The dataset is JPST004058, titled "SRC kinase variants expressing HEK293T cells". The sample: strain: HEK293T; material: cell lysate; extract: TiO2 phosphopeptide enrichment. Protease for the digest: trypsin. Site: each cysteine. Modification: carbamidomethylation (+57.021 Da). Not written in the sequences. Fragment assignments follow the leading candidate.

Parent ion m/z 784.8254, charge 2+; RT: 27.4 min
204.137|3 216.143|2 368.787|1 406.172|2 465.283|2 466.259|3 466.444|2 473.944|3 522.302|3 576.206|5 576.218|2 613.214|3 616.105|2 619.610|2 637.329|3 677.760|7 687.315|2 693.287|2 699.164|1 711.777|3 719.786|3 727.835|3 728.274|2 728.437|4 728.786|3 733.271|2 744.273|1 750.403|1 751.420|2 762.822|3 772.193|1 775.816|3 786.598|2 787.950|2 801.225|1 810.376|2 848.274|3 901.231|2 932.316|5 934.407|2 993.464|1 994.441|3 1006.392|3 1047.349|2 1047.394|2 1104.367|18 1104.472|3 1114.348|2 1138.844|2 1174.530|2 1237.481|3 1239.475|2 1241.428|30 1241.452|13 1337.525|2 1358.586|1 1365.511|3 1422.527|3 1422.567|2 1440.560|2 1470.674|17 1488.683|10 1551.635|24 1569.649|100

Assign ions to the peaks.
204.137 -> y2 | 576.206 -> y4 | 932.316 -> y6 | 1047.349 -> y7 | 1104.367 -> y8 | 1241.428 -> y9 | 677.760 -> y10(2+) | 728.274 -> y11(2+) | 465.283 -> b4 | 522.302 -> b5 | 637.329 -> b6 | 750.403 -> b7 | 1365.511 -> b10 | 1422.527 -> b11 | 711.777 -> b11(2+) | 801.225 -> y5-18 | 1337.525 -> a10 | 775.816 -> precursor-18(2+) | 616.105 -> int(Y[Phospho]Y[Phospho]E)

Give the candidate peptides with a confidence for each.
LTIHGDLY[Phospho]Y[Phospho]EGK
Match probability: 99%

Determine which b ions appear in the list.
b4, b5, b6, b7, b10 and b11.